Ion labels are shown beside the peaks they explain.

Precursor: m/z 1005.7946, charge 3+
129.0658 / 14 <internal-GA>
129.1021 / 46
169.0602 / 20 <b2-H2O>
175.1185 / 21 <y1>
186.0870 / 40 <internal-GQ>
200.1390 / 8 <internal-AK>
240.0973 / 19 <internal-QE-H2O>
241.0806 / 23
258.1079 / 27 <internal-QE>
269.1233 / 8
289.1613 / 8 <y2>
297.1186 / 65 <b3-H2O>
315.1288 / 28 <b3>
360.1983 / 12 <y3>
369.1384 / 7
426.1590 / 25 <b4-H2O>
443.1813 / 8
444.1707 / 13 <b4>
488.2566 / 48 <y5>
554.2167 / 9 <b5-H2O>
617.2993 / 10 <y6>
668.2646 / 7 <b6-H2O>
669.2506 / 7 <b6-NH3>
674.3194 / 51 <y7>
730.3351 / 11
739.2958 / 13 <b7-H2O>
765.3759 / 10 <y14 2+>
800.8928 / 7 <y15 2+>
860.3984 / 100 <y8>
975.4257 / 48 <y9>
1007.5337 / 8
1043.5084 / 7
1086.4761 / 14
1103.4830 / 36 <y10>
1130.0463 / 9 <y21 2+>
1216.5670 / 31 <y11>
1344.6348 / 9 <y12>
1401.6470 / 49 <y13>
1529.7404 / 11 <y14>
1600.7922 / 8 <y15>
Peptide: EGQEQNASGKEQEAKGQLQDWGEGAANR - 0.98
Modified residues: none
Formula: C122H191N41O49
Calculated monoisotopic mass: 3014.3714 Da
Bond coverage: 17 of 27
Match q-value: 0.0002
Neutral mass: 3014.362 Da
Residues whose order the peaks leave open: E1-Q3, Q5-A7, S8-E13, G24-A25

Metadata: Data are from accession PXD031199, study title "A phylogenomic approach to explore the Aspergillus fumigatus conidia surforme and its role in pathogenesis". Experimental condition: material: conidial surface peptides (trypsin shaving); medium: potato dextrose agar. Digested with trypsin. Tandem mass spectra were obtained on Q Exactive HF.